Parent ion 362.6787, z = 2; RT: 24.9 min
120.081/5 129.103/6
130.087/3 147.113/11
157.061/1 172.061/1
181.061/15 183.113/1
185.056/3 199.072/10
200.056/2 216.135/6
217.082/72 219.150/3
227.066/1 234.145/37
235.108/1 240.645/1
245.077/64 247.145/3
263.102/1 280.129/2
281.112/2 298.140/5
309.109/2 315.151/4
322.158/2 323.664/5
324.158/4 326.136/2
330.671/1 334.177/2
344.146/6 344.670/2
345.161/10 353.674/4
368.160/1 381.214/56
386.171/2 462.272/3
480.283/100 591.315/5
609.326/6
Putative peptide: DEVFSK
Estimated probability: 99%
Close rivals: none found
Mods: none
Formula: C32H49N7O12
Monoisotopic mass: 723.3439 Da
Error: -1.5 ppm
Explained intensity: 84%
Backbone bonds with an ion: 5 of 5
Precursor neutral mass: 723.343 Da
Order not fixed by the main ion series: none
Fragment annotation: 480.283 -> y4; 217.082 -> a2; 245.077 -> b2; 381.214 -> y3; 234.145 -> y2; 147.113 -> y1; 129.103 -> y1-H2O; 344.146 -> b3; 216.135 -> y2-H2O; 609.326 -> y5; 120.081 -> imm(F); 591.315 -> y5-H2O; 353.674 -> precursor-H2O²⁺; 130.087 -> y1-NH3; 219.150 -> int(VF-CO); 462.272 -> y4-H2O; 247.145 -> int(VF); 334.177 -> int(VFS); 326.136 -> b3-H2O; 235.108 -> int(FS); 240.645 -> y4²⁺; 227.066 -> b2-H2O

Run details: Material from Homo sapiens was analysed. How were the ions fragmented? By HCD.